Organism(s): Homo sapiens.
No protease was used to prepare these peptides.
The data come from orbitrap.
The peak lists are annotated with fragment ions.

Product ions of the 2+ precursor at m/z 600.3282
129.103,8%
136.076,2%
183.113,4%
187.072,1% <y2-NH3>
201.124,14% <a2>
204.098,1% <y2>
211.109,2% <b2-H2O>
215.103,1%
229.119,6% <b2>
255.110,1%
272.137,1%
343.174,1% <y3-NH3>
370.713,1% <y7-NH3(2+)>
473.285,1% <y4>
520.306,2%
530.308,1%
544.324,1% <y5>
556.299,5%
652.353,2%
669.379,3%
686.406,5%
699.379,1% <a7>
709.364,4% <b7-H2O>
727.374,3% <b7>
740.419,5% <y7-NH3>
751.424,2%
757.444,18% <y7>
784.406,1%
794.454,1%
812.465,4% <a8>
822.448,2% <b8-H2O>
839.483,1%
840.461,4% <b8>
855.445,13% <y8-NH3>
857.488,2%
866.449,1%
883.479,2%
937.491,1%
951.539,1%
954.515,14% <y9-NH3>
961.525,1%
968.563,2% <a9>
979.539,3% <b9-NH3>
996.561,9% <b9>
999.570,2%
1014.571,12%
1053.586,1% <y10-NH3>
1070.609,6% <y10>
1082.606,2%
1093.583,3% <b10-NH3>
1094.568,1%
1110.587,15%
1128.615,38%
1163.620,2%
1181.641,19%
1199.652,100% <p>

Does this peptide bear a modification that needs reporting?
No, none.

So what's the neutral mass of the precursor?
1198.642 Da, calculated as (m/z − 1.00728) × 2.

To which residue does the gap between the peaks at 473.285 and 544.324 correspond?
The spacing of 71.039 matches alanine (A), whose residue mass is 71.037.

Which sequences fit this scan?
EVVDRGAIRNA - near certain

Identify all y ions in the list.
y2, y4, y5, y7 and y10.

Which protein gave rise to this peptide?
Cullin-3 (CUL3, Q13618), residues 176 to 186.